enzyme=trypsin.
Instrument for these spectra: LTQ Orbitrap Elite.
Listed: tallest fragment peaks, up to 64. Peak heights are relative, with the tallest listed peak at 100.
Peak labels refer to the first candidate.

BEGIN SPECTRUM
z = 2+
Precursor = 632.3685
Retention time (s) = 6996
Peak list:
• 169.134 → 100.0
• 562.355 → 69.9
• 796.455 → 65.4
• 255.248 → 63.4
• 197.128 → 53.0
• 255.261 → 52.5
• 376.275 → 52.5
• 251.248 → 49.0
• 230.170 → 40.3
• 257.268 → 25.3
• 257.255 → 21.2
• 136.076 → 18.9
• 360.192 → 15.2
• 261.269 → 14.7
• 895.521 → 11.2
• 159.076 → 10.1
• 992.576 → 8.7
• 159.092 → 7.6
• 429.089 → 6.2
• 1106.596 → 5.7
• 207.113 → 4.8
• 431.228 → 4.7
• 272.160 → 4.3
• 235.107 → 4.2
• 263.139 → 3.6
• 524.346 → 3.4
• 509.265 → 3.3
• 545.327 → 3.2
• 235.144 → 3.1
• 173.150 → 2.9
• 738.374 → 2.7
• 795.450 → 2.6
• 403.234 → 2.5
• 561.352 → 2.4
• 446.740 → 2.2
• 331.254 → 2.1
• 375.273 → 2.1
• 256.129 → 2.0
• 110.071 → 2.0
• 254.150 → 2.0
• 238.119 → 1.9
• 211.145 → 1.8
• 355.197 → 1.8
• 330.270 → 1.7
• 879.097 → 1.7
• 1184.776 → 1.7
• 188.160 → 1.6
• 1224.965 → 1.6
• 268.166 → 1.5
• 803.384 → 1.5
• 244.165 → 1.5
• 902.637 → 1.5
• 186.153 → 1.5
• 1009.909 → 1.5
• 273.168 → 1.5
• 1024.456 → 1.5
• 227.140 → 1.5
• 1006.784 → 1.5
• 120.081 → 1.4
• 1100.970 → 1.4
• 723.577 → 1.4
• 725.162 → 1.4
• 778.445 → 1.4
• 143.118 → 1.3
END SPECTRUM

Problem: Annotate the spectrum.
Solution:
376.275 → y1 +K[TMT6plex]
562.355 → y2 +W
796.455 → y4 +YA
895.521 → y5 +V
992.576 → y6 +P
159.076 → b2 +TG
272.160 → b3 +I
545.327 → y2-NH3
778.445 → y4-H2O
254.150 → b3-H2O
244.165 → a3
268.166 → GIP internal
360.192 → PVY internal
431.228 → PVYA internal
136.076 → immonium Y
159.092 → immonium W
230.170 → tag ion

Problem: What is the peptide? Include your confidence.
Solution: TGIPVYAWK[TMT6plex] (99%)

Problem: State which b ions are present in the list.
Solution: b2 and b3.

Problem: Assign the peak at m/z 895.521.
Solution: m/z 895.521 corresponds to y5, i.e. the last 5 residues (VYAWK), charge 1+.